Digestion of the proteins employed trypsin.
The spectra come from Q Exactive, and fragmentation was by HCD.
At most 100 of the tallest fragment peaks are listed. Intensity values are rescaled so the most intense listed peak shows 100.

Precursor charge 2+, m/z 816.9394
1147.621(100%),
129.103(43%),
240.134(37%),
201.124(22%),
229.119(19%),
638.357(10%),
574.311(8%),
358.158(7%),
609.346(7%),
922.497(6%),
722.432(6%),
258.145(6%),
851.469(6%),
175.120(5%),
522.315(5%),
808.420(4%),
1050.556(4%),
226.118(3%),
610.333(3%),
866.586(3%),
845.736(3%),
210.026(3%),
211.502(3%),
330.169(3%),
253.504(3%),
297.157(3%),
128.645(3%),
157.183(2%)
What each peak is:
* 175.120 = y1
* 201.124 = a2
* 226.118 = internal PQ
* 229.119 = b2
* 240.134 = internal EK-H2O
* 258.145 = internal EK
* 297.157 = internal PQA
* 330.169 = a3
* 358.158 = b3
* 522.315 = y4
* 574.311 = y10^2
* 609.346 = y5
* 638.357 = y11^2
* 722.432 = y6
* 808.420 = prec-NH3^2
* 851.469 = y7
* 922.497 = y8
* 1050.556 = y9
* 1147.621 = y10
Match: DIEKPQAEISPIHR (99%)
Modifications: none; Chemical formula: C71H117N21O23; Error: +0.7 ppm; Explained intensity: 80%; Bonds covered: 10 of 13; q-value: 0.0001